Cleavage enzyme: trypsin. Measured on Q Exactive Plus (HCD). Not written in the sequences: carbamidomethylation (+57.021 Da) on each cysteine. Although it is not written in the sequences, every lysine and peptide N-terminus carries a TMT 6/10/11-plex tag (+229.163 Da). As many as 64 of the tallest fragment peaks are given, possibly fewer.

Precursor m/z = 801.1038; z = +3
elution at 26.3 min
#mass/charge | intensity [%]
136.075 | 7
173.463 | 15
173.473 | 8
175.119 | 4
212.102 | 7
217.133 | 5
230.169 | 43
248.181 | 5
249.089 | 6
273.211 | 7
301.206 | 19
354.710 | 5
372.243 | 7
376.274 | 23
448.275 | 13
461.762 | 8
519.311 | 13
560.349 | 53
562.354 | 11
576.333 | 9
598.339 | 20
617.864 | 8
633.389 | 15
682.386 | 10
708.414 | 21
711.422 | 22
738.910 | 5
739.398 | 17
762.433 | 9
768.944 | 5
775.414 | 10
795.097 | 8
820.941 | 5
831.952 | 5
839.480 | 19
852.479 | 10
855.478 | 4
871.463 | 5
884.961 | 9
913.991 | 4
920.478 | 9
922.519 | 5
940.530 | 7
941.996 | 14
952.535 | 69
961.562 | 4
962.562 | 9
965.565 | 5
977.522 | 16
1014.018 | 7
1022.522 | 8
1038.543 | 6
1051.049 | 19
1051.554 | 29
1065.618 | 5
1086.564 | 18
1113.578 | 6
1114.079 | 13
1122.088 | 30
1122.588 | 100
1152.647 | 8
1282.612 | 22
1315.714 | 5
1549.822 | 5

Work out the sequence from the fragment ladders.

The uncharged mass of the precursor at m/z 801.1038 (3+) is 2400.290 Da.

Here is the y series, read from the C-terminus and starting from water plus a proton (19.018):
y1 376.274: +357.256 = K(+229.16)
y2 562.354: +186.080 = W
y3 633.389: +71.035 = A
y4 762.433: +129.044 = E
y 1549.822: +787.389 = a gap that this step does not resolve
The last y ion falls 851.47 short of MH+, which corresponds to a gap that this step does not resolve

b ladder from the N-terminus, baseline proton = 1.007:
b1 301.206: +300.199 = A with the terminal +229.16
b2 448.275: +147.069 = F
b3 519.311: +71.036 = A
b4 576.333: +57.022 = G
b5 739.398: +163.065 = Y
b6 852.479: +113.081 = L/I
b 1038.543: +186.064 = a gap that may be W, or A + D, or E + G (this step gives no order)
b 1282.612: +244.069 = a gap that may be D + E, or M(+15.99) + P (this step gives no order)

From b 1282.612, y 762.433 and the neutral mass: 357.26 = K(+229.16)

Sequence with mass gaps: AFAGYL<186.064><244.069>KEAWK. Each L may be isoleucine.

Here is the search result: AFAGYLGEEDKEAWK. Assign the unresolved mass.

186.064: GE, 186.064 by calculation
244.069: ED, 244.070 by calculation
Peptide mass: 2400.293 Da (calculated).

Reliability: high
What each peak is:
- imm(Y), 136.075
- whole tag, 230.169
- a1+, 273.211
- b1+, 301.206
- y1+, 376.274
- b2+, 448.275
- b3+, 519.311
- y5++, 560.349
- y2+, 562.354
- b4+, 576.333
- y6++, 617.864
- y3+, 633.389
- y7++, 682.386
- b5+, 739.398
- y4+, 762.433
- y9++, 775.414
- precursor-H2O+++, 795.097
- y10++, 831.952
- b6+, 852.479
- b12++, 884.961
- b13++, 920.478
- y12++, 941.996
- y13++, 977.522
- b8+, 1038.543
- y14++, 1051.049
- y14++ iso1, 1051.554
- b10+, 1282.612
- y9+, 1549.822
Likely also present: AAPEIQTM[Oxidation]YSIPFPVSHIR (3+), giving y1+ 175.119, b2+ 372.243, b4+ 598.339, y6+ 708.414, b5+ 711.422, b6+ 839.480, y7+ 855.478, b7+ 940.530, y8+ 952.535, y9+ 1065.618, y10+ 1152.647, y11+ 1315.714